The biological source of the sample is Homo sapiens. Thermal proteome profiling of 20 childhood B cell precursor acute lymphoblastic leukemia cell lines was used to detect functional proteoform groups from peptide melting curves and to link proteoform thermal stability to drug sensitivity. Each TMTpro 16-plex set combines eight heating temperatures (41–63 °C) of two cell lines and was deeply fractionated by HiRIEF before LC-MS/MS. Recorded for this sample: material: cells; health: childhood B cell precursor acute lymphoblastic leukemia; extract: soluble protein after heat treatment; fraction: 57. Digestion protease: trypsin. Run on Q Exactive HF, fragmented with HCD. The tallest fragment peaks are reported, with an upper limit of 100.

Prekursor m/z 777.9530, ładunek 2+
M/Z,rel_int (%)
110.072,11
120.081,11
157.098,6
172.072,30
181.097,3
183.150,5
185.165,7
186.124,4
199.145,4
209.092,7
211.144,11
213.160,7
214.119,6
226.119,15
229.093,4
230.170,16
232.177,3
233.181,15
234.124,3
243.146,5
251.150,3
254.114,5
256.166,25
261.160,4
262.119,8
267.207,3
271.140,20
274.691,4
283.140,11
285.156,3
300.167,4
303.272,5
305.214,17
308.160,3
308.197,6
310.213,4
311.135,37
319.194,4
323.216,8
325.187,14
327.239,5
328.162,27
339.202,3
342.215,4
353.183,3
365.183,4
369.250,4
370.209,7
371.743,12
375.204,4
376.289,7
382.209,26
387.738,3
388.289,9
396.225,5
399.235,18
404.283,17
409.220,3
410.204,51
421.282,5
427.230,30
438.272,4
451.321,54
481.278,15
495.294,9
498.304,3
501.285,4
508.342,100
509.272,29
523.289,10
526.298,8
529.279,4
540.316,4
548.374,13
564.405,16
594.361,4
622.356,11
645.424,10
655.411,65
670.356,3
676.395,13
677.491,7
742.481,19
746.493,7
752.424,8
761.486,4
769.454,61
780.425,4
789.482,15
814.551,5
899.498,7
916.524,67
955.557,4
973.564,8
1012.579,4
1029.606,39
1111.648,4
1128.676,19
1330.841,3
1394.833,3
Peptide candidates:
1) GNVGVVLFNFGK[TMTpro] | 99%
PTMs: a TMTpro tag on K12 | Mass error: +1.5 ppm | Protein match: Deoxyuridine 5'-triphosphate nucleotidohydrolase, mitochondrial (DUT, P33316) | Residues: 195-206 | Organism: Homo sapiens | Observed mass: 1553.891 Da
Peak annotations: 120.081 Imm-F, 157.098 internal VG, 172.072 b2, 185.165 internal VL-CO, 186.124 internal NV-CO, 199.145 internal VV, 213.160 internal VL, 214.119 internal NV, 234.124 internal FN-CO, 243.146 a3, 254.114 b3-NH3, 256.166 internal VGV, 261.160 internal LF, 262.119 internal FN, 271.140 b3, 300.167 a4, 305.214 tag ion, 311.135 b4-NH3, 328.162 b4, 369.250 internal GVVL, 370.209 internal NVGV, 375.204 internal LFN, 399.235 a5, 409.220 b5-H2O, 410.204 b5-NH3, 427.230 b5, 451.321 y1, 498.304 a6, 508.342 y2, 509.272 b6-NH3, 526.298 b6, 622.356 b7-NH3, 655.411 y3, 752.424 y4-NH3, 769.454 y4, 899.498 y5-NH3, 916.524 y5, 1012.579 y6-NH3, 1029.606 y6, 1111.648 y7-NH3, 1128.676 y7